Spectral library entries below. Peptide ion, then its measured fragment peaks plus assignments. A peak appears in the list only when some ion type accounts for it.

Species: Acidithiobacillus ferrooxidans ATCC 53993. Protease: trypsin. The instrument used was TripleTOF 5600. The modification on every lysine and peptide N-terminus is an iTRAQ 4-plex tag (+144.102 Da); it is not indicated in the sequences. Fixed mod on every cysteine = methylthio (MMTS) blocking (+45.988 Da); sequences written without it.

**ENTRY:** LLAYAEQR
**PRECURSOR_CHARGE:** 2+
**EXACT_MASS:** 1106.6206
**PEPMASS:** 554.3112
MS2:
[136.0783, 8%] <Y immonium>
[158.0946, 4%] <y1-NH3>
[230.2018, 16%] <a1>
[258.1961, 28%] <b1>
[285.1658, 4%] <y2-H2O>
[286.1516, 16%] <y2-NH3>
[303.1781, 42%] <y2>
[306.1440, 6%] <int. AYA>
[343.2798, 4%] <a2>
[371.2788, 14%] <b2>
[415.1991, 4%] <y3-NH3>
[432.2206, 7%] <y3>
[442.3140, 31%] <b3>
[503.2538, 16%] <y4>
[577.3862, 7%] <a4>
[605.3776, 14%] <b4>
[666.3192, 27%] <y5>
[676.4153, 10%] <b5>
[720.3203, 4%] <y6-NH3>
[737.3504, 60%] <y6>
[805.4647, 9%] <b6>
[833.4150, 5%] <y7-NH3>
[850.4329, 100%] <y7>
Confidence: high

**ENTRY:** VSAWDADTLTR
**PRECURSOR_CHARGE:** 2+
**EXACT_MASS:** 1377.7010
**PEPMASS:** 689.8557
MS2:
[258.1550, 13%] <y2-H2O>
[259.1374, 11%] <y2-NH3>
[402.2460, 36%] <b3>
[490.2947, 41%] <y4>
[587.3166, 11%] <y5-H2O>
[588.2969, 19%] <y5-NH3>
[605.3289, 15%] <y5>
[676.3595, 46%] <y6>
[703.3442, 23%] <b5>
[774.3710, 13%] <y7-NH3>
[791.3842, 17%] <y7>
[977.4690, 36%] <y8>
[1048.5043, 32%] <y9>
[1117.5126, 12%] <y10-H2O>
[1135.5325, 100%] <y10>
Confidence: high

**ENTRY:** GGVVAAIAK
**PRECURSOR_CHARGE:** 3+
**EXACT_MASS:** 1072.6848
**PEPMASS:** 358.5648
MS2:
[231.1535, 9%] <a2>
[259.1553, 30%] <b2>
[291.2186, 100%] <y1>
[330.2285, 59%] <a3>
[362.2508, 51%] <y2>
[457.2920, 45%] <b4>
[475.3335, 7%] <y3>
[528.3290, 23%] <b5>
[546.3790, 5%] <y4>
[599.3762, 7%] <b6>
Confidence: high

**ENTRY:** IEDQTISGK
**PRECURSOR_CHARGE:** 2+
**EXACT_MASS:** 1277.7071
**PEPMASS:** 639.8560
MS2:
[230.1995, 19%] <a1>
[258.1970, 20%] <b1>
[291.2142, 28%] <y1>
[345.1413, 11%] <int. DQT>
[348.2397, 47%] <y2>
[387.2348, 17%] <b2>
[417.2555, 7%] <y3-H2O>
[435.2690, 100%] <y3>
[502.2625, 85%] <b3>
[548.3510, 39%] <y4>
[631.3593, 25%] <precursor-NH3^2>
[649.3965, 50%] <y5>
[713.3553, 29%] <b5-H2O>
[731.3677, 24%] <b5>
[759.4460, 6%] <y6-H2O>
[760.4368, 27%] <y6-NH3>
[777.4436, 62%] <y6>
[826.4378, 12%] <b6-H2O>
[844.4649, 6%] <b6>
[892.4913, 44%] <y7>
[913.4618, 5%] <b7-H2O>
[1021.5219, 68%] <y8>
Confidence: high

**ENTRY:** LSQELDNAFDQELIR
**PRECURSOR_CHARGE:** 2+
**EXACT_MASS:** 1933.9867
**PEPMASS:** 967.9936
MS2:
[145.1098, 22%] <whole tag>
[175.1193, 13%] <y1>
[230.1986, 13%] <a1>
[258.1927, 23%] <b1>
[271.1757, 5%] <y2-NH3>
[288.2000, 5%] <y2>
[317.2289, 4%] <a2>
[345.2236, 12%] <b2>
[371.1892, 5%] <int. QEL>
[373.1338, 4%] <int. DQE>
[401.2837, 16%] <y3>
[445.2863, 13%] <a3>
[455.2712, 10%] <b3-H2O>
[473.2759, 27%] <b3>
[530.3236, 8%] <y4>
[574.3279, 17%] <a4>
[602.3198, 61%] <b4>
[640.3712, 8%] <y5-H2O>
[641.3568, 8%] <y5-NH3>
[658.3757, 100%] <y5>
[687.4084, 5%] <a5>
[715.4035, 21%] <b5>
[773.4120, 18%] <y6>
[812.4236, 6%] <b6-H2O>
[830.4247, 40%] <b6>
[920.4779, 21%] <y7>
[927.4485, 5%] <b7-NH3>
[944.4731, 22%] <b7>
[958.9837, 6%] <precursor-H2O^2>
[959.4725, 17%] <precursor-NH3^2>
[991.5100, 24%] <y8>
[997.4908, 4%] <b8-H2O>
[1015.5110, 21%] <b8>
[1088.5354, 14%] <y9-NH3>
[1105.5507, 92%] <y9>
[1162.5660, 8%] <b9>
[1203.5525, 5%] <y10-NH3>
[1220.5760, 58%] <y10>
[1260.5576, 5%] <b10-NH3>
[1277.6022, 18%] <b10>
[1333.6606, 58%] <y11>
[1444.6963, 15%] <y12-H2O>
[1462.7073, 44%] <y12>
[1534.7101, 7%] <b12>
[1573.7401, 16%] <y13-NH3>
[1590.7626, 18%] <y13>
[1647.7876, 6%] <b13>
[1659.7966, 19%] <y14-H2O>
[1677.7897, 98%] <y14>
Confidence: high